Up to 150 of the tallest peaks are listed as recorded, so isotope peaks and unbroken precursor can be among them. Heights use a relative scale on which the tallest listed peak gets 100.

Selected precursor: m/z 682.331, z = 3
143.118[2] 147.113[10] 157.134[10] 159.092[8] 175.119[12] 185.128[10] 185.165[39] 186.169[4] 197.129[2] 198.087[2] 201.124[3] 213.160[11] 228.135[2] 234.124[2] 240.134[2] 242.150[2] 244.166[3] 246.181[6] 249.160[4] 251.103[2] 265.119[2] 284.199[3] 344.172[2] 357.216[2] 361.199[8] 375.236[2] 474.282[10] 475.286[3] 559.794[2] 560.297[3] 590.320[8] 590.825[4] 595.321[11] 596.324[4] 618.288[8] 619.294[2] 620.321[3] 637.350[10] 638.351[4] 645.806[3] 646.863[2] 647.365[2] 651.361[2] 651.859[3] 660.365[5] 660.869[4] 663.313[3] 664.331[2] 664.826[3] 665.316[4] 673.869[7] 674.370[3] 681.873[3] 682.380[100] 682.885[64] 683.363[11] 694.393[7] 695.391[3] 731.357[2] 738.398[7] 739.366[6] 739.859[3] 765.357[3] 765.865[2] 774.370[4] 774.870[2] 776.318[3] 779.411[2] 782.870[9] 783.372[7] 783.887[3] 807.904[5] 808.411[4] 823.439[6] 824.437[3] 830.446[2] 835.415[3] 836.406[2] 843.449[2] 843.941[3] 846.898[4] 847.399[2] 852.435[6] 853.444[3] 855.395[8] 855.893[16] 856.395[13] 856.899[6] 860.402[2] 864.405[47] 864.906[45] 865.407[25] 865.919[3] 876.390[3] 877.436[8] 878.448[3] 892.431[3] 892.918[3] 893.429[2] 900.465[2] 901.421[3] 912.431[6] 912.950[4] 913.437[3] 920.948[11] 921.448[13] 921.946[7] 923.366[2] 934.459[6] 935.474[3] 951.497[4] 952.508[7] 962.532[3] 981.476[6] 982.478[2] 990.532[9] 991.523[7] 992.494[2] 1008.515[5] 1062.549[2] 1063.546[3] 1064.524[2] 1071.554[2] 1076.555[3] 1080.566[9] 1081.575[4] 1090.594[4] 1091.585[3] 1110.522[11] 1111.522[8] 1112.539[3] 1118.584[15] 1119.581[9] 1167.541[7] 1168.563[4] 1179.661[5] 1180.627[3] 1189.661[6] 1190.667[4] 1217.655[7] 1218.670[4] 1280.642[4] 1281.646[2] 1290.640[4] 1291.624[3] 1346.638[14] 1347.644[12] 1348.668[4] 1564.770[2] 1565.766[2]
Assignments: 175.119 [y1 +R] | 361.199 [y2 +W] | 474.282 [y3 +L] | 637.350 [y4 +Y] | 738.398 [y5 +T] | 852.435 [y6 +N] | 981.476 [y7 +E] | 1110.522 [y8 +E] | 1167.541 [y9 +G] | 1280.642 [y10 +L] | 765.357 [b6] | 935.474 [b8 +LG] | 1064.524 [b9 +E] | 344.172 [y2-NH3] | 620.321 [y4-NH3] | 835.415 [y6-NH3] | 159.092 [imm W] | 475.286 [y3 13C] | 638.351 [y4 13C] | 853.444 [y6 13C] | 982.478 [y7 13C] | 1111.522 [y8 13C] | 1281.646 [y10 13C]
Candidates:
* (+57.02)-VLYSNMLGEENTYLWR | very weak, 35%
Precursor neutral mass: 2043.971 Da

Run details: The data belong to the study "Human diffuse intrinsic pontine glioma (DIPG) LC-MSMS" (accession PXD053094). Organism of origin: Homo sapiens. Sample conditions: material: anti-Flag immunoprecipitate from whole-cell lysate; extract: Flag affinity pull-down, SDS-PAGE gel bands. Protease: trypsin. The spectra come from Q Exactive HF, and fragmentation was by HCD.